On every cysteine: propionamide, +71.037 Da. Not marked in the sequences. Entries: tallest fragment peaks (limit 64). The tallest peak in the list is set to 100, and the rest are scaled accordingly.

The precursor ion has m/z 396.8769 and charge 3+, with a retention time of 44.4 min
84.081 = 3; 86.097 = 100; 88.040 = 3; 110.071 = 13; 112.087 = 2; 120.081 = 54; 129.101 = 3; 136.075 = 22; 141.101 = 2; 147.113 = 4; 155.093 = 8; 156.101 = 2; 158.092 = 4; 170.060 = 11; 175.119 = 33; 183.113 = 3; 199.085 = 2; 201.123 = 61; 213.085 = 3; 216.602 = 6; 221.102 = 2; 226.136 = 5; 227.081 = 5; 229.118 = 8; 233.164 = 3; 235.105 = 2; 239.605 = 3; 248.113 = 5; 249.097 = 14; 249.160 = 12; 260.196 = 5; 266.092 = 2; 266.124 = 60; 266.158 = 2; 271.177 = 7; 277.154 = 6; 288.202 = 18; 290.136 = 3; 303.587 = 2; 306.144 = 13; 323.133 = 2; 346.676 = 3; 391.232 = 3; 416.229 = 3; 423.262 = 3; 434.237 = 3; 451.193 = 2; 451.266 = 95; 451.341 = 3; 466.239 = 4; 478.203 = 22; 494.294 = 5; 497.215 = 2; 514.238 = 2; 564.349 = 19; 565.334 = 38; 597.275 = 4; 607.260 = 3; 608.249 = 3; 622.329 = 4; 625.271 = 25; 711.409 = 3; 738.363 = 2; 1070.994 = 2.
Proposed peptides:
1) HQPDFIYLR	0.99
Formula: C56H81N15O14; Calculated monoisotopic mass: 1187.6087 Da; Matched intensity: 70%; Cleavages seen: 6 of 8; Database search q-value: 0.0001
What each peak is: imm L/I (86.097) | imm D (88.040) | imm H (110.071) | imm R-NH3 (112.087) | imm F (120.081) | imm Y (136.075) | y1-NH3 (158.092) | y1 (175.119) | int PD (213.085) | y3 2+ (226.136) | b4 2+ (239.605) | b2-H2O (248.113) | b2-NH3 (249.097) | int IY-CO (249.160) | b2 (266.124) | y2-NH3 (271.177) | int IY (277.154) | y2 (288.202) | y3-NH3 (434.237) | y3 (451.266) | b4 (478.203) | y4 (564.349) | a5 (597.275) | b5-H2O (607.260) | b5-NH3 (608.249) | b5 (625.271)

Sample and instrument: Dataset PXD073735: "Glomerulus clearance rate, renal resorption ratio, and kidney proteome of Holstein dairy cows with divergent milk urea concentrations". Source species: Bos taurus. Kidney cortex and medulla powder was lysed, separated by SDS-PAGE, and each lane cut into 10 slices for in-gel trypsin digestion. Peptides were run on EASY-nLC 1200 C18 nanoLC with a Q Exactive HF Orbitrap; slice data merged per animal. The sample: strain: German Holstein; material: kidney cortex and medulla; medium: total mixed ration, 15% crude protein. The digesting enzyme was trypsin. The mass spectrometer was Q Exactive HF.